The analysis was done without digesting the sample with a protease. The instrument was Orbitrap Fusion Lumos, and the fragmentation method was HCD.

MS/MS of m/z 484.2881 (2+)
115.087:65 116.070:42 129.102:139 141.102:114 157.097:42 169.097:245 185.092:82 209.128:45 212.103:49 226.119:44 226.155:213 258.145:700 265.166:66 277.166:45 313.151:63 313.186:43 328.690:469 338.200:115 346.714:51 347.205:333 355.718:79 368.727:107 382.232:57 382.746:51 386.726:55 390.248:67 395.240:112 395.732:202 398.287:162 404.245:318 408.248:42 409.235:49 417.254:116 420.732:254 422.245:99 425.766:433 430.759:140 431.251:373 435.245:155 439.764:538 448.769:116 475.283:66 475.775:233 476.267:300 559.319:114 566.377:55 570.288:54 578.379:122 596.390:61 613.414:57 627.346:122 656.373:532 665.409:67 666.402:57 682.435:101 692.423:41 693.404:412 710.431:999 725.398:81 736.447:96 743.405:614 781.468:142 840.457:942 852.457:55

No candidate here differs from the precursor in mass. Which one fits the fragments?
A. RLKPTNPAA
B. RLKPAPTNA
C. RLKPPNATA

Choose A, RLKPTNPAA. How many b and y ions does each candidate match? 8 for A, 5 for B and 3 for C.

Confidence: 99%
Peak annotations:
141.102 → internal-PA-CO
169.097 → internal-PA
212.103 → internal-NP
226.155 → internal-KP
258.145 → y(3)
313.151 → internal-PTN
346.714 → b(6)-H2O 2+
347.205 → b(6)-NH3 2+
355.718 → b(6) 2+
395.240 → b(7)-H2O 2+
395.732 → b(7)-NH3 2+
398.287 → b(3)
404.245 → b(7) 2+
430.759 → b(8)-H2O 2+
431.251 → b(8)-NH3 2+
439.764 → b(8) 2+
475.283 → precursor-H2O 2+
475.775 → precursor-NH3 2+
570.288 → y(6)
578.379 → b(5)-H2O
596.390 → b(5)
682.435 → a(6)
692.423 → b(6)-H2O
693.404 → b(6)-NH3
710.431 → b(6)